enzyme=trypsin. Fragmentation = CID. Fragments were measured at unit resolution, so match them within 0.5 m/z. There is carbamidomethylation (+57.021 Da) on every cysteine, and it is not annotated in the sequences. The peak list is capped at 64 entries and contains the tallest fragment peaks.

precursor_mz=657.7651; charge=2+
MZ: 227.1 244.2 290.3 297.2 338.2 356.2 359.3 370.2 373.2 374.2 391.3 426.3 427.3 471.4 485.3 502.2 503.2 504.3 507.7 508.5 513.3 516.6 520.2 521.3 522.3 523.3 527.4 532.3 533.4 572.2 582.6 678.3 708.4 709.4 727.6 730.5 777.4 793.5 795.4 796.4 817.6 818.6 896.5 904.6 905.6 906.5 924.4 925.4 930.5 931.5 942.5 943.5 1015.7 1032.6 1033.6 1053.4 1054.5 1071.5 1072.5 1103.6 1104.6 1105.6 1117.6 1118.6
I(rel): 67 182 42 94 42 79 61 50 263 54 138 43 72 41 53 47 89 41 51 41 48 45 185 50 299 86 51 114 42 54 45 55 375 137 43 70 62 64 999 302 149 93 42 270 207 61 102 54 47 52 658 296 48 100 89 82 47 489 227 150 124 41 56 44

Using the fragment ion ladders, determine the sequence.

The 2+ precursor at m/z 657.7651 corresponds to a neutral mass of 1313.516 Da.

y series (read from the C-terminus; start 19.018, water plus a proton):
y2 290.3: +271.3 = maybe D + R; order not shown
y3 391.3: +101.0 = T
y4 522.3: +131.0 = M
y? 708.4: +186.1 = maybe W, or A + D, or E + G, or S + V; order not shown
y? 795.4: +87.0 = S
y? 942.5: +147.1 = F
y? 1071.5: +129.0 = E
From: last y ion; to: whole peptide (MH+); difference: 243.0 = maybe D + K/Q, or E + N, or G + W, or R + S; order not shown

b series, N-terminal residue first, counted from a proton (1.007):
b2 244.2: +243.2 = maybe D + K/Q, or E + N, or G + W, or R + S; order not shown
b3 373.2: +129.0 = E
b4 520.2: +147.0 = F
b6 678.3: +158.1 = maybe A + S, or G + T; order not shown
b7 793.5: +115.2 = D
b8 924.4: +130.9 = M
The whole peptide (MH+ - H2O) lies 372.1 above the last b ion, matching possibly W + W

Between the cleavages of b 678.3 and y 708.4, by the precursor mass: 71.2 = A

Partial sequence: [gap 243.2]EFSADMT[gap 271.3].

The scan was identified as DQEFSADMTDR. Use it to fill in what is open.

243.2 = DQ (calculated 243.086)
271.3 = DR (calculated 271.128)
The whole peptide comes to 1313.519 Da, against 1313.516 measured.

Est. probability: 0.99
Fragment assignments: b2-NH3 (227.1); b2 (244.2); y2 (290.3); b3-NH3 (356.2); b3 (373.2); y3 (391.3); b4-H2O (502.2); b4-NH3 (503.2); b4 (520.2); b4 M+1 (521.3); y4 (522.3); y4 M+1 (523.3); b6 (678.3); y6 (708.4); y6 M+1 (709.4); y7-H2O (777.4); b7 (793.5); y7 (795.4); y7 M+1 (796.4); b8 (924.4); y8 (942.5); y8 M+1 (943.5); y9-H2O (1053.4); y9 (1071.5); y9 M+1 (1072.5)